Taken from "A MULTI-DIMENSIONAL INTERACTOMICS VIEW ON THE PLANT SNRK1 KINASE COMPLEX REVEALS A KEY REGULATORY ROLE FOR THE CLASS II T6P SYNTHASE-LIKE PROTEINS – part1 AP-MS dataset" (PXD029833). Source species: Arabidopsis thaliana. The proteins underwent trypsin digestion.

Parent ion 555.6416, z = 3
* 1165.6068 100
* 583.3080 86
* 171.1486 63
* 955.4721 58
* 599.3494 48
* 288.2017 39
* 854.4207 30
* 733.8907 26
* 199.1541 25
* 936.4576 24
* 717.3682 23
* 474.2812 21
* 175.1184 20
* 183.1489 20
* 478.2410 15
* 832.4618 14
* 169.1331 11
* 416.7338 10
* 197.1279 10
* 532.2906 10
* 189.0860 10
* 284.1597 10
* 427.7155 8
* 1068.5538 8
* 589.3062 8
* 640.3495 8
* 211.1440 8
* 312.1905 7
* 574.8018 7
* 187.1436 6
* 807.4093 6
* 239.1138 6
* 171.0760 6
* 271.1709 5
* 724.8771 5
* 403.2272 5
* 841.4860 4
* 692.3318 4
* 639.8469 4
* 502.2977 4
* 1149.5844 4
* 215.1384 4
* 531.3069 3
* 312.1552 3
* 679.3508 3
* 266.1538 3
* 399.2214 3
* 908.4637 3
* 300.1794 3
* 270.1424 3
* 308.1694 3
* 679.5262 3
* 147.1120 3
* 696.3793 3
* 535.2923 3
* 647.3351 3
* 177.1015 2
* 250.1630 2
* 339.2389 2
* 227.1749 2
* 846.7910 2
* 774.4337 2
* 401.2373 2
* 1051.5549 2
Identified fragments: [(171.0760, "internal-ST-18"), (171.1486, "a2"), (175.1184, "y1"), (183.1489, "internal-LP-28"), (187.1436, "internal-TL-28"), (189.0860, "internal-ST"), (197.1279, "internal-TL-18"), (211.1440, "internal-LP"), (215.1384, "internal-TL"), (239.1138, "internal-TH"), (288.2017, "y2"), (312.1905, "internal-TLP"), (399.2214, "internal-STLP"), (401.2373, "internal-VSTL"), (427.7155, "y6^2"), (474.2812, "y3"), (478.2410, "y7^2"), (583.3080, "y9^2"), (589.3062, "y4"), (639.8469, "y10^2"), (692.3318, "internal-PITHQD"), (717.3682, "y5"), (724.8771, "y12-18^2"), (733.8907, "y12^2"), (854.4207, "y6"), (955.4721, "y7"), (1068.5538, "y8"), (1165.6068, "y9")]
Peptide: VVSTLPITHQDWLR
ID confidence: 0.99
Modified residues: none
Molecular formula: C76H121N21O21
Error: -1.0 ppm
Observed mass: 1663.903 Da
Stretches of unproven order: S3-T4